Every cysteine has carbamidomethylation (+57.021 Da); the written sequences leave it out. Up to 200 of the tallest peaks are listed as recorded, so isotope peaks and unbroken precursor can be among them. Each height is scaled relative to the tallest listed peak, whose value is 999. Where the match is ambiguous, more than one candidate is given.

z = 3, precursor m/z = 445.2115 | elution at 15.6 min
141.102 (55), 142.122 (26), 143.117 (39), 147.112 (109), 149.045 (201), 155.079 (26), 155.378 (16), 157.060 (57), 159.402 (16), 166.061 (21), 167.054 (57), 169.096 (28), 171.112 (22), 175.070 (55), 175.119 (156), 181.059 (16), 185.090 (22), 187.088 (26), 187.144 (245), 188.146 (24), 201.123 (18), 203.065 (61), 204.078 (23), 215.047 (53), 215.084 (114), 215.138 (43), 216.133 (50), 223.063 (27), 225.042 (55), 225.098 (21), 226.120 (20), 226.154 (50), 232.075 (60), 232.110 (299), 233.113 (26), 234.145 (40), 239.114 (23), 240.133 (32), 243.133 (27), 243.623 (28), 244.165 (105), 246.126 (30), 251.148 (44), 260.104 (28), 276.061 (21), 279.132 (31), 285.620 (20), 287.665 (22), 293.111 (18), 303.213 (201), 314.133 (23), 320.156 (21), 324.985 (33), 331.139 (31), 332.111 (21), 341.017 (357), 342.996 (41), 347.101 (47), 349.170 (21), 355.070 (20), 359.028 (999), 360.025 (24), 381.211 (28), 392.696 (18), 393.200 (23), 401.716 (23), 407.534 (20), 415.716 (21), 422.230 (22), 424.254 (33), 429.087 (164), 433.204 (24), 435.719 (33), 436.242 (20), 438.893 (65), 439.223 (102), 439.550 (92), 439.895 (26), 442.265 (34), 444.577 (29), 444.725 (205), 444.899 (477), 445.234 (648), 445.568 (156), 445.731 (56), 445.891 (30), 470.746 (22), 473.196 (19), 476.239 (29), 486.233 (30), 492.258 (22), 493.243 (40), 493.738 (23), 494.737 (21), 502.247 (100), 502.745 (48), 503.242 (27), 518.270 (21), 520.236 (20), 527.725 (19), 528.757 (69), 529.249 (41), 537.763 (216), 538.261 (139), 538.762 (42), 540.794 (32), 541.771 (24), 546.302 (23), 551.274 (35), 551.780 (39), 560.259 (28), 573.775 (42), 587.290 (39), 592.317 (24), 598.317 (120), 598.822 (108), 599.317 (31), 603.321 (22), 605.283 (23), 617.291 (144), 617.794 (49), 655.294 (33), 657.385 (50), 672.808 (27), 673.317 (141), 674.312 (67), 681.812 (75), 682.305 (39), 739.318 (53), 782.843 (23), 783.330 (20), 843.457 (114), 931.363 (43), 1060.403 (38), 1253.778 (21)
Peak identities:
m/z 147.112: y1
m/z 244.165: y2
m/z 442.265: y4
m/z 657.385: y6
m/z 843.457: y8
m/z 422.230: y8++
m/z 502.247: y9++
m/z 537.763: y10++
m/z 587.290: y11++
m/z 260.104: b2
m/z 331.139: b3
m/z 226.154: y2-H2O
m/z 424.254: y4-H2O
m/z 493.243: y9-H2O++
m/z 493.738: y9-NH3++
m/z 528.757: y10-H2O++
m/z 529.249: y10-NH3++
m/z 232.110: a2
m/z 233.113: a2 13C
m/z 502.745: y9++ 13C
m/z 503.242: y9++ 13C2
m/z 538.261: y10++ 13C
m/z 538.762: y10++ 13C2
ID: CVACDASKPTPK
Certainty: 99%
Modifications: only the fixed ones
Molecular formula: C54H92N16O19S2
Calculated mass: 1332.6166 Da
Precursor mass error: -2.9 ppm
Intensity explained: 18%
Bonds covered: 8 of 11
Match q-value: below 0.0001
Residues the ladder does not order: D5-A6, S7-K8, P9-T10

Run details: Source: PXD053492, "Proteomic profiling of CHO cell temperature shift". The sample was prepared from Cricetulus griseus. The sample: strain: CHO-K1 (monoclonal antibody producing); material: cells; medium: SFM-II; treatment: temperature shift to 31 °C. Digest: trypsin. Recorded with HCD fragmentation (instrument: Orbitrap Eclipse).